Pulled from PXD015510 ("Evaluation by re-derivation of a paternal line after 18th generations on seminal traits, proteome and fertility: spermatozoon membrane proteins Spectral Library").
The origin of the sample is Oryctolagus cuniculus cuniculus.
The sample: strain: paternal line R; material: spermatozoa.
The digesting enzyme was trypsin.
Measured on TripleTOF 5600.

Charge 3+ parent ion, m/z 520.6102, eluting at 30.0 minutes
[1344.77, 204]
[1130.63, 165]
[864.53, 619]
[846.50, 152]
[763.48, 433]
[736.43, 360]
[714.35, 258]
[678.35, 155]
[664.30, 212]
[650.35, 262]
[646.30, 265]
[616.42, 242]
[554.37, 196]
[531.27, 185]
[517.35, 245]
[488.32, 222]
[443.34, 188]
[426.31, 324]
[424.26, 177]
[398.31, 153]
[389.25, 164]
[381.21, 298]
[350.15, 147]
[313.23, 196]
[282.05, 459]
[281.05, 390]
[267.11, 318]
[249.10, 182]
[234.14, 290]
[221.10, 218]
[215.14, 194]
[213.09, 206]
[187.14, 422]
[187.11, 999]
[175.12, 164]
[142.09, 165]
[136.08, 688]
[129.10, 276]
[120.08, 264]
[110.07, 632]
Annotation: y2+ +SK at 234.14; y3+ +F at 381.21; y6+ +SM(ox)V at 714.35; b3+ +KAL at 313.23; b4+ +I at 426.31; b5+ +Q at 554.37; y1-H2O+ at 129.10; y6-CH4SO+ at 650.35; a4+ at 398.31; immonium F at 120.08; immonium Y at 136.08
Call: KALIQYESM(ox)VFSK (near certain)
Modifications: oxidation on M9 | Formula: C71H114N16O21S | Mass error: +1.4 ppm | Residues whose order the peaks leave open: K1-L3, Y6-E7, S8-V10, S12-K13